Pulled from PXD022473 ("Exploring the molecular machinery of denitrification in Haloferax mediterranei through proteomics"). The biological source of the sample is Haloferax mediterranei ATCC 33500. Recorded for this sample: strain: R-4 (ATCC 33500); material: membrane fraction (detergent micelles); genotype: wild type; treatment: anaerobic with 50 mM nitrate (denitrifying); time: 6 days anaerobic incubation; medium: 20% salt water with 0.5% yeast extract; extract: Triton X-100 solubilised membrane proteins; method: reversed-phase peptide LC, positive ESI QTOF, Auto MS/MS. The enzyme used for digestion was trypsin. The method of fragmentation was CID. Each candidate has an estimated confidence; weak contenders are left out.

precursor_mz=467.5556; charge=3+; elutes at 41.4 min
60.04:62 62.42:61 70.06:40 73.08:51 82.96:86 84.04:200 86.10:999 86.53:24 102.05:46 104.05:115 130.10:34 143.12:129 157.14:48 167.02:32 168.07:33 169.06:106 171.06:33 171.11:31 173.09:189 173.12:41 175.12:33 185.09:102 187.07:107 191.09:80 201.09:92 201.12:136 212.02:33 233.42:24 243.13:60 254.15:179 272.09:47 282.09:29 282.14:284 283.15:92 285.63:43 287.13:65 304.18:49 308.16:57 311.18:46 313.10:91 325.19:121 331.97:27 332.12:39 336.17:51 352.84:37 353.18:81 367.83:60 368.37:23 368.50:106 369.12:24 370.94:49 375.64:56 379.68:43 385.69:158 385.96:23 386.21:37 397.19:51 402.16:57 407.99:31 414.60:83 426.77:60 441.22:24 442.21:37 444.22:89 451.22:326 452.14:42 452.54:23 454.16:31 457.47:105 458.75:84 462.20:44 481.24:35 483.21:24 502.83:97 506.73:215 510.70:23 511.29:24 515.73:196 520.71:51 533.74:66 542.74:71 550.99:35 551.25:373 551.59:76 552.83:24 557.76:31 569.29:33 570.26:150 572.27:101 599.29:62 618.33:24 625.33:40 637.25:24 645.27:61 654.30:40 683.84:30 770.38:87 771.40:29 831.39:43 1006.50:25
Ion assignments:
175.12 → y1
441.22 → y3
570.26 → y4
770.38 → y6
385.69 → y6++
451.22 → y7++
515.73 → y8++
551.25 → y9++
187.07 → b2
831.39 → b8
442.21 → y7-H2O++
506.73 → y8-H2O++
542.74 → y9-NH3++
599.29 → y10-NH3++
169.06 → b2-H2O
282.14 → b3-H2O
353.18 → b4-H2O
102.05 → a1
143.12 → int. GI-CO
171.11 → int. GI
201.09 → int. AE
201.12 → int. SI
84.04 → Imm-E-H2O
86.10 → Imm-L/I
104.05 → Imm-M
Top candidate: EGIAEMSIEHER
Assignment confidence: almost certain
Other possibilities: nothing close
Formula: C57H93N17O22S
Calculated mass: 1399.6402 Da
Precursor error: +3.4 ppm
Matched intensity: 51%
Bonds covered: 8 of 11
Measured neutral mass: 1399.645 Da